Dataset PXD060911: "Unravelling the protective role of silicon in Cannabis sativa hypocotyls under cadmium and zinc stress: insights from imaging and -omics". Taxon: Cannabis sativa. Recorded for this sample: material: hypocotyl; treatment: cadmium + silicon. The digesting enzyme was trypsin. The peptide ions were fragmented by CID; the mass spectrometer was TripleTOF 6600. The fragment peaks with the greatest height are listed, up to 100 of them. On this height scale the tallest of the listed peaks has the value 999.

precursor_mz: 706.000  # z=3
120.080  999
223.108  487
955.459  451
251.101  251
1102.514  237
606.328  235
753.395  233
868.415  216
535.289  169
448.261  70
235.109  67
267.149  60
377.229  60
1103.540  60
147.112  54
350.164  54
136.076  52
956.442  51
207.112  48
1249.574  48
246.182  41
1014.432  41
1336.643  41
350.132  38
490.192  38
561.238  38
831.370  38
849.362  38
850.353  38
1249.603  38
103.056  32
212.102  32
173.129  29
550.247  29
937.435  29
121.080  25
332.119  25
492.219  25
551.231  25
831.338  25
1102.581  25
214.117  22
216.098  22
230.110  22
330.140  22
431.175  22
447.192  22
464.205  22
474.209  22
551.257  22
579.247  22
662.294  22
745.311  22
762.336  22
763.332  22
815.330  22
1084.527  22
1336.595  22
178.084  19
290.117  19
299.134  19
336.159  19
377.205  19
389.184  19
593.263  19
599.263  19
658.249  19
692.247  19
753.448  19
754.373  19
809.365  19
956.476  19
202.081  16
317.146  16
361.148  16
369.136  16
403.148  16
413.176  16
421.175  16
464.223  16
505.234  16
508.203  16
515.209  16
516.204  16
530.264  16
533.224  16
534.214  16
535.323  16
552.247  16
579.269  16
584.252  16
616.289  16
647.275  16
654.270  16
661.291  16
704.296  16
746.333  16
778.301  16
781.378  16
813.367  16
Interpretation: SYVNSQTSFFSDFASAMVK
Certainty: high, 99%
Lower-ranked matches: nothing close
Molecular formula: C95H138N22O31S
Explained intensity: 75%
Neutral mass: 2114.978 Da
Stretches of unproven order: S1-Y2, V3-N4, S5-T7
Assigned peaks: 147.112: y1, 246.182: y2, 377.229: y3, 448.261: y4, 535.289: y5, 606.328: y6, 753.395: y7, 377.205: y7²⁺, 868.415: y8, 955.459: y9, 1102.514: y10, 1249.603: y11, 1336.643: y12, 251.101: b2, 464.205: b4, 1014.432: b9, 937.435: y9-H2O, 1084.527: y10-H2O, 616.289: y11-H2O²⁺, 447.192: b4-NH3, 534.214: b5-NH3, 661.291: b6-H2O, 762.336: b7-H2O, 763.332: b7-NH3, 849.362: b8-H2O, 850.353: b8-NH3, 223.108: a2, 202.081: internal NS, 207.112: internal SF-CO, 214.117: internal VN, 216.098: internal SQ, 235.109: internal SF, 290.117: internal SAM, 299.134: internal SQT-H2O, 317.146: internal SQT, 330.140: internal NSQ, 350.132: internal FSD, 389.184: internal SAMV, 120.080: imm. F, 136.076: imm. Y